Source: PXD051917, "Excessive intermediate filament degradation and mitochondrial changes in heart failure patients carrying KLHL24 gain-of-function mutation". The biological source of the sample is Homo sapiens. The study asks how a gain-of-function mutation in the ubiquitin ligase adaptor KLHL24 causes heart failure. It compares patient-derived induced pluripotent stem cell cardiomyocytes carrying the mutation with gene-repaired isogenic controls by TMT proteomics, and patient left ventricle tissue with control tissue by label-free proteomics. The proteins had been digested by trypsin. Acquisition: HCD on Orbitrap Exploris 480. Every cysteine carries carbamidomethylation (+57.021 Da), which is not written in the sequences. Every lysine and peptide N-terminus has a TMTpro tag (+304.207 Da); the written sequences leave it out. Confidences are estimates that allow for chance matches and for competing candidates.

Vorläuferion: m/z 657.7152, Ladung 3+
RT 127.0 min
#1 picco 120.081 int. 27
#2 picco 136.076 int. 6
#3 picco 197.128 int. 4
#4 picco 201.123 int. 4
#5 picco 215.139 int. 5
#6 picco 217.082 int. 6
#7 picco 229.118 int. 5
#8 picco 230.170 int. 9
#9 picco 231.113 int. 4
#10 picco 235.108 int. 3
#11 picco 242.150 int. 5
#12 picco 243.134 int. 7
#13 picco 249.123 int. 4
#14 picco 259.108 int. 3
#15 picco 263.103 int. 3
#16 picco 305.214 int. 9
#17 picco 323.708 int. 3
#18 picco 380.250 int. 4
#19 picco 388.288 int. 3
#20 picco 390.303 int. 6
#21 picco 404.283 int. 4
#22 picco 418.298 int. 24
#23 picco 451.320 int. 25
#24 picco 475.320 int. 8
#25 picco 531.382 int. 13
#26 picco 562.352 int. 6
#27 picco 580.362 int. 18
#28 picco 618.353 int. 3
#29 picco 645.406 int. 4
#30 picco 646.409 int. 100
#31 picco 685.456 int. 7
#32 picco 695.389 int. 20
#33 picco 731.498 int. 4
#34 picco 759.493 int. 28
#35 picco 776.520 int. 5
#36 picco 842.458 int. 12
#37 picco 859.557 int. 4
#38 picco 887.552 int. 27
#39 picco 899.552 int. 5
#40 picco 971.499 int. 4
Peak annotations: 120.081: Imm-F, 201.123: internal-LD-CO, 215.139: internal-LE-CO, 229.118: internal-LD, 235.108: internal-FD-CO, 242.150: internal-LQ, 243.134: internal-LE, 263.103: internal-FD, 305.214: intact tag, 390.303: a1, 418.298: b1, 451.320: y1, 531.382: b2, 562.352: y2-H2O, 580.362: y2, 646.409: b3, 695.389: y3, 731.498: a4, 759.493: b4, 842.458: y4, 859.557: a5, 887.552: b5, 971.499: y5
Candidate sequences: {"ILDLQLEFDEK": 0.99}
Mods: only the fixed ones; Formula: C78[13C]14H149N15[15N]4O27; Monoisotopic mass: 1970.1221 Da; Mass error: +0.8 ppm; Share of listed intensity explained: 82%; Taxon: Homo sapiens; Observed mass: 1970.124 Da